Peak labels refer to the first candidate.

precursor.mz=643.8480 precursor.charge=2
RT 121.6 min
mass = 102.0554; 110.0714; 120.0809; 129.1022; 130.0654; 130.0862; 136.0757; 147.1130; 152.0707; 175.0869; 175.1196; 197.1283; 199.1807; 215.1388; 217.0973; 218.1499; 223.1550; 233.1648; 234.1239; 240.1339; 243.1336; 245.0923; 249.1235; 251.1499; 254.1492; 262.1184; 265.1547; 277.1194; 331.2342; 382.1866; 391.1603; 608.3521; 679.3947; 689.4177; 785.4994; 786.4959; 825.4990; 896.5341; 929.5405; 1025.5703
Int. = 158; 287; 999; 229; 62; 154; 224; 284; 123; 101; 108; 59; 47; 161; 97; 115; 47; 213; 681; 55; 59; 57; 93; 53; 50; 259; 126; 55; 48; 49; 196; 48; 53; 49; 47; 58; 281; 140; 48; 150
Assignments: imm(E) 102.06 | imm(H) 110.07 | imm(F) 120.08 | y1-H2O 129.10 | y1-NH3 130.09 | y1 147.11 | y2 218.15 | internal-HI-CO 223.16 | a2 234.12 | b2-NH3 245.09 | internal-FE-CO 249.12 | internal-HI 251.15 | b2 262.12 | internal-FE 277.12 | y3 331.23 | internal-PFH 382.19 | b3 391.16 | internal-PFHIL 608.35 | internal-PFHILA 679.39 | y7 825.50 | y8 896.53 | y9 1025.57
Sequence: NFEAPFHILAK
Confidence: almost certain, 99%
Competing matches: none
Modified residues: none
Monoisotopic mass: 1285.6819 Da
Intensity explained: 72%
Cleavages seen: 6 of 10
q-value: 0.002
Protein match: Intraflagellar transport protein 27 homolog (IFT27, A0A674HRZ3)
Position in protein: 208-218
Measured neutral mass: 1285.681 Da
Stretches of unproven order: N1-F2, P5-I8

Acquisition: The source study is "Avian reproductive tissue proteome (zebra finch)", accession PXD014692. The analysed material came from Taeniopygia guttata. Recorded for this sample: run type: fraction series; extract: RIPA buffer protein extract, SDS-PAGE in-gel tryptic digest. Peptides were generated by digestion with trypsin. Precursors were fragmented using HCD; instrument: Q Exactive.